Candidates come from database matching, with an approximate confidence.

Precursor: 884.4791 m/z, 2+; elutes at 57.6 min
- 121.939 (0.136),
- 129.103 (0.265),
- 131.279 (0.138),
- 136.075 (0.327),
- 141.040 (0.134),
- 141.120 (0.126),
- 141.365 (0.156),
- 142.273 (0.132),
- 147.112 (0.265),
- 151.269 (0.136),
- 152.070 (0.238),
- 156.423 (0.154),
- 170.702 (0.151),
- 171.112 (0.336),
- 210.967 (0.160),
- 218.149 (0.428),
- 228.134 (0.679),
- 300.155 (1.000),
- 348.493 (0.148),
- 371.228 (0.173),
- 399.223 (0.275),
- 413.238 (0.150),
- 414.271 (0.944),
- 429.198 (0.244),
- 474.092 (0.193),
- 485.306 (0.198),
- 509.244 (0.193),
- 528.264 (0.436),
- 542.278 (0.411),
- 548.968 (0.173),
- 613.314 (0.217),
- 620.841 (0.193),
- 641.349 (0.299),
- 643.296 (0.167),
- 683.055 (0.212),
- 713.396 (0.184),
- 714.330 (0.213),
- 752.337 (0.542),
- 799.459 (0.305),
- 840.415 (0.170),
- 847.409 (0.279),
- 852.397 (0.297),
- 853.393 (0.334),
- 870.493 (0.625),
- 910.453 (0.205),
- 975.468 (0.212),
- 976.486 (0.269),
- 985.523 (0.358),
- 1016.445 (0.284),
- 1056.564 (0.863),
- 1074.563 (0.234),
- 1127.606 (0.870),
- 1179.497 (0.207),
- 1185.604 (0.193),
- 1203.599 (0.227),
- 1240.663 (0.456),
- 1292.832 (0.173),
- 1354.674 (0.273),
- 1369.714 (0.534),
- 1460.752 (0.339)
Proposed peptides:
#1 VAEVELAADAGEKAPVAK (confident)
Explained intensity: 50%
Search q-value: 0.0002
Species: Marchantia polymorpha
Neutral mass: 1766.944 Da
Stretches of unproven order: V1-A2, G11-K13, P15-V16
Labelled peaks:
| m/z | ion |
|---|---|
| 300.155 | b3 |
| 414.271 | y4 |
| 1127.606 | y12 |
| 1056.564 | y11 |
| 870.493 | y9 |
| 1369.714 | y14 |
| 528.264 | b5 |
| 218.149 | y2 |
| 985.523 | y10 |
| 171.112 | b2 |
| 799.459 | y8 |
| 641.349 | b6 |
| 399.223 | b4 |
| 1354.674 | b14 |
| 129.103 | y1-H2O |
| 147.112 | y1 |
| 429.198 | int. AEVE |
| 485.306 | y5 |
| 620.841 | y13 2+ |
| 371.228 | a4 |
| 413.238 | int. VELA |

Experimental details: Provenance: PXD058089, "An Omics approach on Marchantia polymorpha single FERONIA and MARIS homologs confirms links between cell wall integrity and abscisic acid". Sample organism: Marchantia polymorpha. Recorded for this sample: run type: fraction series; material: thallus with rhizoids; pooled conditions: Tak-1, Tak-2, Mpfer-1, Mpmri-1; extract: strong cation exchange fractionation; fraction: SCX fraction 6. Enzymatic digestion was performed using trypsin. These are HCD spectra acquired on Q Exactive Plus.